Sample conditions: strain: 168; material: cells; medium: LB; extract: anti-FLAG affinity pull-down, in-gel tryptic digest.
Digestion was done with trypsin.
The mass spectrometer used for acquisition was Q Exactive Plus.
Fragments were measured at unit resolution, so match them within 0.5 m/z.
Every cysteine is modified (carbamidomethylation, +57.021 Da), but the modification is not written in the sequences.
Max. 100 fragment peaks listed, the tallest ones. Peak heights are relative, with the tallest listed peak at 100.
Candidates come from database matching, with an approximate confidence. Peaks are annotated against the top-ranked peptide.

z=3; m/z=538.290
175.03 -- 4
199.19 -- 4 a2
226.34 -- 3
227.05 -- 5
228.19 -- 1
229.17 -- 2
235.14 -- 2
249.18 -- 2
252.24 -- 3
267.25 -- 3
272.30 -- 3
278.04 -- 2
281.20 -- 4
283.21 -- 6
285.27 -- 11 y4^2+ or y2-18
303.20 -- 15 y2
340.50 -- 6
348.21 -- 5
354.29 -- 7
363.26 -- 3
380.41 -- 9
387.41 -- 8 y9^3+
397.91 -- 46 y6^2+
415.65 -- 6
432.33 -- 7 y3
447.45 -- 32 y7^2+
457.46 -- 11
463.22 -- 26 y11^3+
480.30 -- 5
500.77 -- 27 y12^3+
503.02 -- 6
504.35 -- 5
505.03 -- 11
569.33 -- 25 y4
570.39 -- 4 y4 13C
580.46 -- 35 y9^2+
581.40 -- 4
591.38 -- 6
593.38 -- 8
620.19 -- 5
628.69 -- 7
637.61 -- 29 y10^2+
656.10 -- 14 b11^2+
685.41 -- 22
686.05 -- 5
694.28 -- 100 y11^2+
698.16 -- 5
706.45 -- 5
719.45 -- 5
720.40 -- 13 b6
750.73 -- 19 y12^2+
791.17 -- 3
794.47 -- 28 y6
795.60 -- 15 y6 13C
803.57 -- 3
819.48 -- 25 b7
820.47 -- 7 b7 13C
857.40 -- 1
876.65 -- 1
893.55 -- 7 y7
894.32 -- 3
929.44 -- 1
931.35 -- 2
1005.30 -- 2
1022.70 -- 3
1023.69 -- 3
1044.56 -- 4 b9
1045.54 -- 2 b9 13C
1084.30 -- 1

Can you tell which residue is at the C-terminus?
Arginine (R).

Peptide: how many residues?
13 residues.

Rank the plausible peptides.
ILINHEVPQHEQR (0.99)

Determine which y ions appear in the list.
y2, y3, y4, y6, y7, y9, y10, y11 and y12.

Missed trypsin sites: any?
No missed cleavages.

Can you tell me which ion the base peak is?
The m/z 694.28 peak is y11^2+, meaning the last 11 residues (INHEVPQHEQR), charge 2+.